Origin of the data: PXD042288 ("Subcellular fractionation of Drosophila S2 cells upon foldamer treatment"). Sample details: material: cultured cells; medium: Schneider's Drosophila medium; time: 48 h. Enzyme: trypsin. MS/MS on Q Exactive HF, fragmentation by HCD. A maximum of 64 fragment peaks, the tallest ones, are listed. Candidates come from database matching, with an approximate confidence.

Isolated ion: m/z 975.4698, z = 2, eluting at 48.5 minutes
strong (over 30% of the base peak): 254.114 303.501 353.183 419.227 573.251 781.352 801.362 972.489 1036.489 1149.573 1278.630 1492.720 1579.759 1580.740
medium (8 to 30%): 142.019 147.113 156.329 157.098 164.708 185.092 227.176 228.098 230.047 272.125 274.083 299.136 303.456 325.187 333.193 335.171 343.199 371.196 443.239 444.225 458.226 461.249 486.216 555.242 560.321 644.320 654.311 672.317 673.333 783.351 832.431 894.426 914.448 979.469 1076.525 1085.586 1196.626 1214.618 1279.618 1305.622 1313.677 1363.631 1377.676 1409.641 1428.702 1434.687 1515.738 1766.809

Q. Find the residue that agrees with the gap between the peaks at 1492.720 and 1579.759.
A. The distance between the peaks is 87.039, which fits the residue mass of serine (S), 87.032.

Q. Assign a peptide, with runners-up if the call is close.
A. SPSVSDVEIGM[Oxidation]GNTVQWK (firm)

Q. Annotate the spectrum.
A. y1 = 147.113, a2 = 157.098, b2 = 185.092, b3-H2O = 254.114, b3 = 272.125, y2 = 333.193, a4 = 343.199, b4-H2O = 353.183, b4 = 371.196, y3-H2O = 443.239, y3-NH3 = 444.225, b5 = 458.226, y3 = 461.249, b6-H2O = 555.242, y4 = 560.321, b6 = 573.251, b7-H2O = 654.311, b7 = 672.317, b8-H2O = 783.351, b8 = 801.362, y7 = 832.431, b9 = 914.448, y9-CH4SO = 972.489, y8 = 979.469, y9 = 1036.489, y10 = 1149.573, y11-CH4SO = 1214.618, y11 = 1278.630, y12 = 1377.676, y13 = 1492.720, y14-CH4SO = 1515.738, y14 = 1579.759

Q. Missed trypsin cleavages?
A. There are none.

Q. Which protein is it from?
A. Protein transport protein SEC23 (Sec23, A0A0B4K5Z8), residues 438 to 455.

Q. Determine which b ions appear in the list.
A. b2, b3, b4, b5, b6, b7, b8 and b9.